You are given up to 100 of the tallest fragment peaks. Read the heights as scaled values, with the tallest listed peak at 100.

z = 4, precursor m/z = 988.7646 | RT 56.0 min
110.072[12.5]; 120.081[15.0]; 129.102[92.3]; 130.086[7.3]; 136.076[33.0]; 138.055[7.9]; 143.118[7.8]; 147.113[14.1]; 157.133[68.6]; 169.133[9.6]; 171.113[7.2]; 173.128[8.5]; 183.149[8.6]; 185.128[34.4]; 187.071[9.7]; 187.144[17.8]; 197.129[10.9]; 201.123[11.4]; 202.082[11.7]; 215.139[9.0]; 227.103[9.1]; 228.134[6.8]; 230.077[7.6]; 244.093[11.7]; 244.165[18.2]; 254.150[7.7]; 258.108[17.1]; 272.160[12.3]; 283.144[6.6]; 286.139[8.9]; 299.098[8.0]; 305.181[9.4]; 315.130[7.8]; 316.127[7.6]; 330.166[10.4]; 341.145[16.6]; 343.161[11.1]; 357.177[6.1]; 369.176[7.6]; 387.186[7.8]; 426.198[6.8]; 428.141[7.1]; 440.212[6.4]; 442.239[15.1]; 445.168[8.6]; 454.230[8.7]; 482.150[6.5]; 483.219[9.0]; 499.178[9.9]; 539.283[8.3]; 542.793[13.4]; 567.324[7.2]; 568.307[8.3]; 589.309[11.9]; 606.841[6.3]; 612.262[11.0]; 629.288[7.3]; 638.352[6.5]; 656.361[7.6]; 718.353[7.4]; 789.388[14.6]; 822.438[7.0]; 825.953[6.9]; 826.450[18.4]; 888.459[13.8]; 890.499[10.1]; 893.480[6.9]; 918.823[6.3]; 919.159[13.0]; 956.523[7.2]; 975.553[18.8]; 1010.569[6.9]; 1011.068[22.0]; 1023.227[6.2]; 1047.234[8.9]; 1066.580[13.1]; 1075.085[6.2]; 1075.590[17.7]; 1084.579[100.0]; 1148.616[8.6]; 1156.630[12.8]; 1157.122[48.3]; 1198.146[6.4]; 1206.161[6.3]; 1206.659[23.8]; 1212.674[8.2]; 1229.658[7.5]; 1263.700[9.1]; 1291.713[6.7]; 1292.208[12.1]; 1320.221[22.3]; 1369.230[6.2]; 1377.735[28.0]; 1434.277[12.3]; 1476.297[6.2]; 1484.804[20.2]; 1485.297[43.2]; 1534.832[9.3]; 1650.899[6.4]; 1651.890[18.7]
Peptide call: AISNNEADAVTLDGGLVYEAGLKPNNLKPVVAEFHGTK, probability 0.90
Modified residues: none
Calculated monoisotopic mass: 3951.0378 Da
Precursor mass error: -2.1 ppm
Explained intensity: 50%
Cleavages seen: 17 of 37
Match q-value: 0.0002
Protein match: Serotransferrin (TF, Q29443)
Organism: Bos taurus
Observed mass: 3951.029 Da
Annotation: 147.11 y1, 305.18 y3, 442.24 y4, 589.31 y5, 718.35 y6, 789.39 y7, 888.46 y8, 1084.58 y10, 542.79 y10(2+), 1212.67 y11, 606.84 y11(2+), 1650.90 y15, 825.95 y15(2+), 1010.57 y19(2+), 1075.09 y20(2+), 1156.63 y21(2+), 1206.16 y22(2+), 185.13 b2, 272.16 b3, 629.29 b6, 129.10 y1-18, 130.09 y1-17, 254.15 b3-18, 369.18 b4-17, 483.22 b5-17, 612.26 b6-17, 157.13 a2, 244.17 a3, 228.13 GGL internal, 230.08 DGG internal, 258.11 ADA internal, 286.14 DAV internal, 315.13 NEA internal, 316.13 SNN internal, 330.17 TLD internal, 343.16 LDGG internal, 357.18 ADAV internal, 387.19 DAVT internal, 445.17 SNNE internal, 567.32 PNNLK internal, 110.07 H immonium, 120.08 F immonium, 136.08 Y immonium

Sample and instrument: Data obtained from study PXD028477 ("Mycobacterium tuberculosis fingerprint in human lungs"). Organisms in this study: Homo sapiens and Mycobacterium tuberculosis H37Rv. EBC lyophilised; 35 µg protein in 5% SDS, TCEP/chloroacetamide, S-Trap trypsin digestion; nanoLC C18 50 cm, 60 min gradient, Q Exactive HF-X DDA top12 HCD; Mascot search against human and M. tuberculosis H37Rv. Recorded for this sample: material: exhaled breath condensate; extract: total protein, trypsin digest. Digest: trypsin. The instrument used was Q Exactive HF-X.